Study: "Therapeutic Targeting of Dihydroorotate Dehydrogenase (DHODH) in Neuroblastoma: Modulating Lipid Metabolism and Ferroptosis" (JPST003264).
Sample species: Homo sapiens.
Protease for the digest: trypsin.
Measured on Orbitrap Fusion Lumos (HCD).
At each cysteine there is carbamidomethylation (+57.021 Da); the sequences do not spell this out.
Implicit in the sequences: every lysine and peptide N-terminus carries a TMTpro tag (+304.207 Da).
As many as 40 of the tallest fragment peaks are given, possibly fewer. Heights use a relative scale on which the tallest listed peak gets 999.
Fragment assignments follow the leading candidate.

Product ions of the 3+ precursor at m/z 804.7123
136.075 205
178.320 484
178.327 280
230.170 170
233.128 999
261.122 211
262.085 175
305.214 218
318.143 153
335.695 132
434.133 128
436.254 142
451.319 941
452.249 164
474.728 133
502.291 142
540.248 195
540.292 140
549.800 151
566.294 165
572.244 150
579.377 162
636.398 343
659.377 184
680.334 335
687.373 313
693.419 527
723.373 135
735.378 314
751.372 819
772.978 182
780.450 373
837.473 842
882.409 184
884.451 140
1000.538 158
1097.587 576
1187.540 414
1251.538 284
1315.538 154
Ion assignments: 136.075: imm(Y); 233.128: internal PY-CO; 261.122: internal PY; 262.085: internal NM[Oxidation]; 305.214: whole tag; 318.143: internal PYG; 434.133: internal NM[Oxidation]GD; 451.319: y1; 452.249: b1; 502.291: b3-CH4SO; 540.292: y8-H2O^2; 566.294: b3; 579.377: y2; 636.398: y3; 680.334: b5; 687.373: b6-CH4SO; 693.419: y4; 723.373: a6; 751.372: b6; 780.450: y5; 837.473: y6; 882.409: b7; 1000.538: y7; 1097.587: y8; 1251.538: b11-CH4SO; 1315.538: b11
ID: M[Oxidation]GGGGAMNM[Oxidation]GDPYGSGGQK (confidence 0.95)
Modified residues: oxidation on M1 and oxidation on M9 | Formula: C86[13C]14H160N24[15N]4O34S3 | Theoretical neutral mass: 2411.1165 Da | Explained intensity: 74% | Cleavages seen: 13 of 18 | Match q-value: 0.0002 | From protein: Splicing factor, proline- and glutamine-rich (SFPQ, P23246) | Residues: 612-630 | Residues the ladder does not order: N8-D11